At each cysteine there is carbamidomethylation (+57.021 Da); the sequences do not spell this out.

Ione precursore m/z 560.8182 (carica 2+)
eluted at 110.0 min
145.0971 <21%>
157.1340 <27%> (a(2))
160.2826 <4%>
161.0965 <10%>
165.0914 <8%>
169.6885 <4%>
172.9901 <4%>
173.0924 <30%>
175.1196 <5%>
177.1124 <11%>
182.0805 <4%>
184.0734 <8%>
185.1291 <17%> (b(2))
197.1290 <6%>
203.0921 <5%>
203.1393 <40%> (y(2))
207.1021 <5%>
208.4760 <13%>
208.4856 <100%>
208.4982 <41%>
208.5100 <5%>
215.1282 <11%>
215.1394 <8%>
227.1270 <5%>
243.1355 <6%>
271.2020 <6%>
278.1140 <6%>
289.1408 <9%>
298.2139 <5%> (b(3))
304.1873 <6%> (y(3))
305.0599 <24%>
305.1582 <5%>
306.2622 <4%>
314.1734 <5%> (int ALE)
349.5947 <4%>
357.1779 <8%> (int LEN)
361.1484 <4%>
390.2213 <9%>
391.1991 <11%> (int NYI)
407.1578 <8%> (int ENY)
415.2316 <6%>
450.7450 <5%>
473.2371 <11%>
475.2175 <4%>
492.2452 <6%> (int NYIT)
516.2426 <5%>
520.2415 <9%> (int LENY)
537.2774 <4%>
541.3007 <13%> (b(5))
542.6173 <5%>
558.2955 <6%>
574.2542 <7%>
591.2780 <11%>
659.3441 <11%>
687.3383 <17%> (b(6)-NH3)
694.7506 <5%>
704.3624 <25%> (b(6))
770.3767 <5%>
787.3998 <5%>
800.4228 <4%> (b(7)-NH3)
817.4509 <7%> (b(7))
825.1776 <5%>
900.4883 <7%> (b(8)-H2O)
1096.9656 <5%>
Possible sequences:
#1 LALENYITAL: 99%
Modifications: none; Formula: C52H85N11O16; Monoisotopic mass: 1119.6176 Da; Cleavages seen: 6 of 9; Protein match: Amyloid-beta precursor protein (App, P12023); Peptide ends: one end was not made by the enzyme

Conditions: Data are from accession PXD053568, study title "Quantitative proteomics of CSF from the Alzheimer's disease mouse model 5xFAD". The sample was prepared from Mus musculus. Conditions of this sample: material: cerebrospinal fluid. The proteins had been digested by trypsin. The peptide ions were fragmented by HCD; the mass spectrometer was Q Exactive HF.